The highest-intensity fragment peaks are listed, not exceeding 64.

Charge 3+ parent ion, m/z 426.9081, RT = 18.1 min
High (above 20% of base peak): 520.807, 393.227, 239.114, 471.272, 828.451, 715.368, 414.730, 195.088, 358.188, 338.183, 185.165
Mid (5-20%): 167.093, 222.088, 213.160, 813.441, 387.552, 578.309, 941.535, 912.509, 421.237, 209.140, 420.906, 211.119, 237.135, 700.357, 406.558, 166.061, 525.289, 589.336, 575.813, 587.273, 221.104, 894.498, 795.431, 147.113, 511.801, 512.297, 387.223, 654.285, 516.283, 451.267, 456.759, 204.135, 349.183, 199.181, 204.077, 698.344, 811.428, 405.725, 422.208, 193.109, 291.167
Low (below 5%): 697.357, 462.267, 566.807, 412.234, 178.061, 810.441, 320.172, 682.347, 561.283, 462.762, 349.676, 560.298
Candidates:
  THVLLHRMSGK, 0.99
Calculated mass: 1277.7027 Da; Share of listed intensity explained: 76%; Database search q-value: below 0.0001; Source protein: AP-3 complex subunit beta-1 (AP3B1, O00203); Location: 870-880; Protein's organism: Homo sapiens; Precursor neutral mass: 1277.702 Da; Residues whose order the peaks leave open: none
Identified fragments:
ion	m/z
y1	147.11
int. VL-28	185.17
y2	204.14
int. HV-28	209.14
a2	211.12
int. VL	213.16
b2-18	221.10
int. HV	237.14
b2	239.11
y3	291.17
b3-18	320.17
b3	338.18
y6-18(2+)	349.18
y6-17(2+)	349.68
y6(2+)	358.19
y10(3+)	393.23
y7-18(2+)	405.73
y7(2+)	414.73
prec-18(3+)	420.91
prec-17(3+)	421.24
y4	422.21
b4	451.27
y8-18(2+)	462.27
y8-17(2+)	462.76
y8(2+)	471.27
y9-18(2+)	511.80
y9-17(2+)	512.30
y9(2+)	520.81
y5-18	560.30
y5-17	561.28
b10(2+)	566.81
y5	578.31
y10(2+)	589.34
y6-18	697.36
y6-17	698.34
y6	715.37
y7-18	810.44
y7-17	811.43
y7	828.45
y8	941.54

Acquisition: Species listed for the study: Homo sapiens and Mus musculus. The sample: genotype: JMJD5 wild type. Proteins were subjected to digestion with trypsin. Instrument: Orbitrap Fusion Lumos (fragmentation by HCD).